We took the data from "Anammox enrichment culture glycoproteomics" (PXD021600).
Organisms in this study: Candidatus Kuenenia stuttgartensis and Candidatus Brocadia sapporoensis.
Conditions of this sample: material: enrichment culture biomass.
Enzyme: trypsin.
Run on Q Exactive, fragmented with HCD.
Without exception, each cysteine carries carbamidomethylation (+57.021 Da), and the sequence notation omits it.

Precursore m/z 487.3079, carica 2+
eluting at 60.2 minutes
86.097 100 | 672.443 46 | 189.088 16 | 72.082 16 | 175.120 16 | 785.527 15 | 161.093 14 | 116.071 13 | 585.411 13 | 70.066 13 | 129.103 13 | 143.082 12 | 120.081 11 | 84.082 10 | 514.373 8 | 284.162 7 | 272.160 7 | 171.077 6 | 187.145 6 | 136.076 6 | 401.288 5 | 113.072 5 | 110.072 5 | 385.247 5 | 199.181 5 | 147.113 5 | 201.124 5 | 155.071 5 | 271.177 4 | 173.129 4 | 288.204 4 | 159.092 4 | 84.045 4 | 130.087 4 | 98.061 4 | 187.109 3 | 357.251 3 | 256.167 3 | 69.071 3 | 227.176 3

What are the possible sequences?
  STISALIIR (confidence 0.95)

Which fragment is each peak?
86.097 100 [imm(L/I)] | 672.443 46 [y6] | 189.088 16 [b2] | 72.082 16 [unknown] | 175.120 16 [y1] | 785.527 15 [y7] | 161.093 14 [a2] | 116.071 13 [unknown] | 585.411 13 [y5] | 70.066 13 [unknown] | 129.103 13 [unknown] | 143.082 12 [unknown] | 120.081 11 [unknown] | 84.082 10 [unknown] | 514.373 8 [y4] | 284.162 7 [b3-H2O] | 272.160 7 [internal ISA] | 171.077 6 [b2-H2O] | 187.145 6 [unknown] | 136.076 6 [unknown] | 401.288 5 [y3] | 113.072 5 [unknown] | 110.072 5 [unknown] | 385.247 5 [internal ISAL] | 199.181 5 [internal LI-CO] | 147.113 5 [unknown] | 201.124 5 [internal IS] | 155.071 5 [unknown] | 271.177 4 [y2-NH3] | 173.129 4 [internal IS-CO] | 288.204 4 [y2] | 159.092 4 [unknown] | 84.045 4 [unknown] | 130.087 4 [unknown] | 98.061 4 [unknown] | 187.109 3 [unknown] | 357.251 3 [unknown] | 256.167 3 [unknown] | 69.071 3 [unknown] | 227.176 3 [internal LI]

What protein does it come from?
Similar to nickel insertase (AcsF) of CODH/ACS complex (acsF, Q1PYX5, Kuenenia stuttgartiensis), residues 16 to 24 (not unique: other genes encoding it, 2).

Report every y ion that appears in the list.
y1, y2, y3, y4, y5, y6 and y7.

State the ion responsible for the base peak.
m/z 86.097 corresponds to imm(L/I), i.e. the immonium ion of leucine or isoleucine.